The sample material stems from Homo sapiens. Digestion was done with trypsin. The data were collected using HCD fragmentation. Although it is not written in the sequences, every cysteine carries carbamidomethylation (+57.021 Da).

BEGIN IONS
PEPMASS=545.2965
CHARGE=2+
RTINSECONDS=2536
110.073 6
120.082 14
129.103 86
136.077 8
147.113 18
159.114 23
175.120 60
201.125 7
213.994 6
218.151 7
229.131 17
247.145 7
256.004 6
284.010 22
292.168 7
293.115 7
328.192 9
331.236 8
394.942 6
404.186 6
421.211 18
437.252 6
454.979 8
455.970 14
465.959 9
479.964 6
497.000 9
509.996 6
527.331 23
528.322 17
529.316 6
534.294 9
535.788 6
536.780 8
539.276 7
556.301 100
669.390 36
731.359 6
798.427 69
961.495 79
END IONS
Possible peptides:
1) KYEIPHFR (99%)
PTMs: none; Theoretical neutral mass: 1088.5767 Da; Precursor mass error: +1.6 ppm; Explained intensity: 56%; Backbone bonds with an ion: 5 of 7; Residues the ladder does not order: P5-F7
Fragment assignments: 110.073 (immonium H) | 120.082 (immonium F) | 136.077 (immonium Y) | 175.120 (y1) | 292.168 (b2) | 293.115 (int(YE)) | 404.186 (b3-17) | 421.211 (b3) | 534.294 (b4) | 536.780 (prec-17^2) | 539.276 (y4-17) | 556.301 (y4) | 669.390 (y5) | 798.427 (y6) | 961.495 (y7)